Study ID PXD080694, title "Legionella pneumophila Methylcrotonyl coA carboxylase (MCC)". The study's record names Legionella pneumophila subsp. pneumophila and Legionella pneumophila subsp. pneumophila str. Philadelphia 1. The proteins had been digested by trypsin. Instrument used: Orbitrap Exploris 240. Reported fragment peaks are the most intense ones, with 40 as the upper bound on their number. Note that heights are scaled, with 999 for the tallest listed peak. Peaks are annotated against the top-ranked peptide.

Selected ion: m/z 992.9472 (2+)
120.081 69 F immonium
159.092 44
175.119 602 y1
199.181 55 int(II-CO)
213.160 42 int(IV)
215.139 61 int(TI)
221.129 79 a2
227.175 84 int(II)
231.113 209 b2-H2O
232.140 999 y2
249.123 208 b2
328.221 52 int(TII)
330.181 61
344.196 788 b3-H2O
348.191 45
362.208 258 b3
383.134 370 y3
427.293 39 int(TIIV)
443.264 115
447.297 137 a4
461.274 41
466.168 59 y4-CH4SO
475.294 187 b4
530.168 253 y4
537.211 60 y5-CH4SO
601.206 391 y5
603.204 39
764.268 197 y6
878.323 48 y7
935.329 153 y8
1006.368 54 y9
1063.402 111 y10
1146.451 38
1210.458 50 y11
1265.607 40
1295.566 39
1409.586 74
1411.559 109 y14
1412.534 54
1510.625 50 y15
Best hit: FTIIVGGSFGAGNYAM[Oxidation]C[Trioxidation]GR, probability 85%
PTMs: oxidation on M16 and trioxidation on C17
Molecular formula: C85H129N23O28S2
Calculated monoisotopic mass: 1983.8819 Da
Error: -1.0 ppm
Cleavages seen: 15 of 18
Protein's organism: Legionella pneumophila
Order taken from the database: F1-T2, G6-S8